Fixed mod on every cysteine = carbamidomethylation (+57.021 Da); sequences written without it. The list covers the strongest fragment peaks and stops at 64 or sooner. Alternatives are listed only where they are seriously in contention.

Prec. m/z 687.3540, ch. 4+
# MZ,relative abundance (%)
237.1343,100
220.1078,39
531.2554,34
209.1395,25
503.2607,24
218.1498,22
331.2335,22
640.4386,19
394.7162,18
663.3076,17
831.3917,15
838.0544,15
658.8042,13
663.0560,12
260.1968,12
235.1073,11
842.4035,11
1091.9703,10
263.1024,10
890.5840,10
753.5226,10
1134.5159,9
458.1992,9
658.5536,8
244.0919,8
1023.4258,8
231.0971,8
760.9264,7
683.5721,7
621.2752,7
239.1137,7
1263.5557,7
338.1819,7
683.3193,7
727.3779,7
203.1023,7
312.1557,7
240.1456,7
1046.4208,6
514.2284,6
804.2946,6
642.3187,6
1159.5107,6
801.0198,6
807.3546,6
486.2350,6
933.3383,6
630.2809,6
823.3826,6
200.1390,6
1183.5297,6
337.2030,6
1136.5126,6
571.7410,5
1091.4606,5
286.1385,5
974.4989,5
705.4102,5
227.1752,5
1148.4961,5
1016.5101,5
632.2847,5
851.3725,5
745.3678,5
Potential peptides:
  WLYLSENALSSLQPGALDDVENLAK	0.60
  anything else	0.40
Labelled peaks:
- y2-H2O, 200.14
- y2, 218.15
- y3, 331.23
- y6++, 337.20
- y7++, 394.72
- y9, 1016.51

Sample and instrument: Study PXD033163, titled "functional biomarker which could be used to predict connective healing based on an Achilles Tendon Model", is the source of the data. Species: Homo sapiens. Conditions of this sample: material: Achilles tendon biopsy; clinical group: acute Achilles tendon rupture; method: C18 nanoLC, Q Exactive HF, data-dependent HCD. Enzyme used for proteolysis: trypsin. Fragmentation technique: HCD.